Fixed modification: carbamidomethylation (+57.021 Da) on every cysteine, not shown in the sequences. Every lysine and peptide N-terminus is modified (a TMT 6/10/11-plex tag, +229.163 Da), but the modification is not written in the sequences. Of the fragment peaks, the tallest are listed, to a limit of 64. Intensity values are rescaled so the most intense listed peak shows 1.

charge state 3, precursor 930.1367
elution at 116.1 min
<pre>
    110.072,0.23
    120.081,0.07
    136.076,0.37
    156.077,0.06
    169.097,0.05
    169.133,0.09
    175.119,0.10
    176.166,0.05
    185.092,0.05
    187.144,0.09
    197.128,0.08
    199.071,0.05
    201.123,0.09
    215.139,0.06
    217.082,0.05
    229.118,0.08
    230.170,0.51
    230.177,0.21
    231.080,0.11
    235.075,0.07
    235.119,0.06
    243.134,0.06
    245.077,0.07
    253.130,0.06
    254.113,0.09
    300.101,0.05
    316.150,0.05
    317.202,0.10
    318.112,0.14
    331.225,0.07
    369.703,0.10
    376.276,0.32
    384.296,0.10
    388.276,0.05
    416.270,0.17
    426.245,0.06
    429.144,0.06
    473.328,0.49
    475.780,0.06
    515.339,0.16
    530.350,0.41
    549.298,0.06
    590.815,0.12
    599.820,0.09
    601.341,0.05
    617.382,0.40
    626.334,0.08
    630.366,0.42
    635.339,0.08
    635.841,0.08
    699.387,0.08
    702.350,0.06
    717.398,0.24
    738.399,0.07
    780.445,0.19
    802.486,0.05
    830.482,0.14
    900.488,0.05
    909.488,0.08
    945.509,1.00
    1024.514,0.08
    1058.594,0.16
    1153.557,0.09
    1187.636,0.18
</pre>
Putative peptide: SVVDSLDIESM[Oxidation]TIEDEYSGPK, 99%
Modified residues: oxidation on M11
Share of listed intensity explained: 71%
Residues the ladder does not order: S10-I13
Assignments: 945.509 [b7]; 230.170 [whole tag]; 473.328 [y2]; 630.366 [b4]; 530.350 [y3]; 617.382 [y4]; 136.076 [imm(Y)]; 376.276 [y1]; 717.398 [b5]; 780.445 [y5]; 1187.636 [b9]; 416.270 [b2]; 515.339 [b3]; 1058.594 [b8]; 830.482 [b6]; 317.202 [b1]; 1153.557 [y8]; 187.144 [int(TI-CO)]; 201.123 [int(SL)]; 909.488 [y6]; 229.118 [int(LD)]; 1024.514 [y7]; 699.387 [b5-H2O]; 197.128 [int(TI-H2O)]; 245.077 [int(ED)]; 235.075 [int(SM[Oxidation])]; 215.139 [int(TI)]; 243.134 [int(IE)]; 217.082 [int(ES)]; 199.071 [int(ES-H2O)]; 316.150 [int(DSL)]; 388.276 [a2]; 802.486 [a6]

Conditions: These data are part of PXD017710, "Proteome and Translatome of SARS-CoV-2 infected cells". Organism of origin: Homo sapiens. Experimental condition: run type: fraction series; material: cells; fraction: 3. Cleavage enzyme: trypsin. Fragmentation: HCD; instrument: Q Exactive HF.